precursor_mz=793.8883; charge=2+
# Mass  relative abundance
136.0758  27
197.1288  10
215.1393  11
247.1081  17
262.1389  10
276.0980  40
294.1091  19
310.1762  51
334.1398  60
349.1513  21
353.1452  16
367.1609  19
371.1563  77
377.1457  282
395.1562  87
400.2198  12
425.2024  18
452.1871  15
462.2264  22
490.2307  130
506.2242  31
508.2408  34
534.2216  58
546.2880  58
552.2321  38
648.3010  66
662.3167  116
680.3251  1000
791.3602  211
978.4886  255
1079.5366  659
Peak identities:
ion	m/z
y6	680.3251
y10	1079.5366
b3-H2O	377.1457
y9	978.4886
y7-NH3	791.3602
b4-H2O	490.2307
y6-H2O	662.3167
b3	395.1562
internal-PGTD	371.1563
b6-H2O	648.3010
internal-PGTDY	534.2216
y2	310.1762
b2-H2O	276.0980
b4	508.2408
imm Y	136.0758
a3	367.1609
b2	294.1091
y3	425.2024
internal-TGLQ	400.2198
internal-TI	215.1393
internal-TI-H2O	197.1288
Putative peptide: (+43.01)-SYTITGLQPGTDYK (fairly high, 90%)
Error: -0.2 ppm | Share of listed intensity explained: 92% | Bond coverage: 7 of 13 | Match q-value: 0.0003 | Organism: Homo sapiens | Precursor neutral mass: 1585.762 Da | Residues the ladder does not order: S1-Y2, G6-Q8, P9-T11, Y13-K14

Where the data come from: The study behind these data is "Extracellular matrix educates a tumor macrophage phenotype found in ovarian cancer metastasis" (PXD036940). This sample is of Homo sapiens origin. Proteins were cut into peptides with trypsin. Spectrometer: Q Exactive.